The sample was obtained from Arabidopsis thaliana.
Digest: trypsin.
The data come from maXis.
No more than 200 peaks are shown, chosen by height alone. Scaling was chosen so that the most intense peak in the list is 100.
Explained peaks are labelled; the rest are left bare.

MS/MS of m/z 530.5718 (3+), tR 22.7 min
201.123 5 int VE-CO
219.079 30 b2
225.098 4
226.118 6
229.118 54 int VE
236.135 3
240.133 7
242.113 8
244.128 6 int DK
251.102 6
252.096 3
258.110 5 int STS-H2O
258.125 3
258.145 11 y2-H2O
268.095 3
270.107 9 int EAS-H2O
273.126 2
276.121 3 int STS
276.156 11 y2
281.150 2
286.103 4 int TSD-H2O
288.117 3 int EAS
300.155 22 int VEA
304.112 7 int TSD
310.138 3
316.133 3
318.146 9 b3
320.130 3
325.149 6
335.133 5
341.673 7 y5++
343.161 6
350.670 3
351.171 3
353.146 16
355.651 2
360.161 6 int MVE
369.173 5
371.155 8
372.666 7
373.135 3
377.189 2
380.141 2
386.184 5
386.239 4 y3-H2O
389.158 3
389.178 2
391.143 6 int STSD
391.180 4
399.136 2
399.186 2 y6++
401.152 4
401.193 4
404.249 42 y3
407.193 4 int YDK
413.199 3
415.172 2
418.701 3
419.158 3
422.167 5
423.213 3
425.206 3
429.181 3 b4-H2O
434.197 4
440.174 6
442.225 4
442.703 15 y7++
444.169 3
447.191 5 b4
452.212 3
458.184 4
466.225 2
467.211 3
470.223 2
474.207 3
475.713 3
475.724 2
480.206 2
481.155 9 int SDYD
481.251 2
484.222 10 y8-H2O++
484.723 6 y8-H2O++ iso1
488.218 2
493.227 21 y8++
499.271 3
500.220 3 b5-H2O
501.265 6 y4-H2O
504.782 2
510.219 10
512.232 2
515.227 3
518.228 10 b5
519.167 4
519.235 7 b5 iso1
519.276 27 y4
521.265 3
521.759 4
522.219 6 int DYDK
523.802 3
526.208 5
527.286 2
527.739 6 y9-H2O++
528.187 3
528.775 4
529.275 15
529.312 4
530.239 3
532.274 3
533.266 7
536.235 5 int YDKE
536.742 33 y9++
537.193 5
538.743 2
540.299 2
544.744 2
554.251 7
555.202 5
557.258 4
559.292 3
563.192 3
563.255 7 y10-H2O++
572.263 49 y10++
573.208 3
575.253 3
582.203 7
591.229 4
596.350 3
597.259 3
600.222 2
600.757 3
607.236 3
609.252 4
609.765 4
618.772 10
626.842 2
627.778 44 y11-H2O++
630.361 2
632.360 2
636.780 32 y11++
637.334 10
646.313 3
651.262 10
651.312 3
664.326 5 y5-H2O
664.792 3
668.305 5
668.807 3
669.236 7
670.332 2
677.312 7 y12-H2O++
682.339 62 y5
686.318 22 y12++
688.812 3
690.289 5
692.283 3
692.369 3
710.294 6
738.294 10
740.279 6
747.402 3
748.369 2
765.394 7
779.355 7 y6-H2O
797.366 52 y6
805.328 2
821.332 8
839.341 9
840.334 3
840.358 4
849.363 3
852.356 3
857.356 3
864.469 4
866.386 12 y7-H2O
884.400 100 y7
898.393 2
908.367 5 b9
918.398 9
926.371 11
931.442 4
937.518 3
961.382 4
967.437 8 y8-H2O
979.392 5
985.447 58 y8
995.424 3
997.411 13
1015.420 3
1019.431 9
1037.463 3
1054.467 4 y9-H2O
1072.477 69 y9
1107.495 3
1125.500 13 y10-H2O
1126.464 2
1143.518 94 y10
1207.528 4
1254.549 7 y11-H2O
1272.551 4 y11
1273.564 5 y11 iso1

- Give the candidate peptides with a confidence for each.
    SMVEASTSDYDKEK 0.99

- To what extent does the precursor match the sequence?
  The error is +0.6 ppm relative to the theoretical m/z of 530.5715.